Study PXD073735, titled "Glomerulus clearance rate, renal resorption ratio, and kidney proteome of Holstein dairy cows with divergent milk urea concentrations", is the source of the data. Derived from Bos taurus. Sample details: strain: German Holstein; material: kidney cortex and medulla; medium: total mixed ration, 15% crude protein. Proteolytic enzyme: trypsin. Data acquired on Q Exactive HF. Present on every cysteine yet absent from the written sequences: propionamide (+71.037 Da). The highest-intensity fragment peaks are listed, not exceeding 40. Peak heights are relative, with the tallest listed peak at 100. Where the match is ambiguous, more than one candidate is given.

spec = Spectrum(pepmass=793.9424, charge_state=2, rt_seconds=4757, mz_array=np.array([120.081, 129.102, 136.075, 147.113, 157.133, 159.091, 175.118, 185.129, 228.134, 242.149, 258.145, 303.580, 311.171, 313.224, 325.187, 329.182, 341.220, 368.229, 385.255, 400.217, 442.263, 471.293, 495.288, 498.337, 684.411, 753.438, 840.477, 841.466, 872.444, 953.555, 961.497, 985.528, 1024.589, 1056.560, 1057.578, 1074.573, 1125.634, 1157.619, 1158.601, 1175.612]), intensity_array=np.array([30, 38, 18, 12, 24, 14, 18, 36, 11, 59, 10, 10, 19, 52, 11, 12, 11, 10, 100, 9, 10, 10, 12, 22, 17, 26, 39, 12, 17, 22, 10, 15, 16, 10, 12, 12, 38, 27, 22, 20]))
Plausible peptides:
* LAGVTALSCW(+15.99)LPLR (about even)
Peak annotations:
- a2, 157.133
- imm. W, 159.091
- y1, 175.118
- b2, 185.129
- AGV internal, 228.134
- b3, 242.149
- GVT internal, 258.145
- a4, 313.224
- AGVT internal, 329.182
- b4, 341.220
- y3-NH3, 368.229
- y3, 385.255
- b5, 442.263
- b6-H2O, 495.288
- y4, 498.337
- y7, 961.497
- y8-H2O, 1056.560
- y8, 1074.573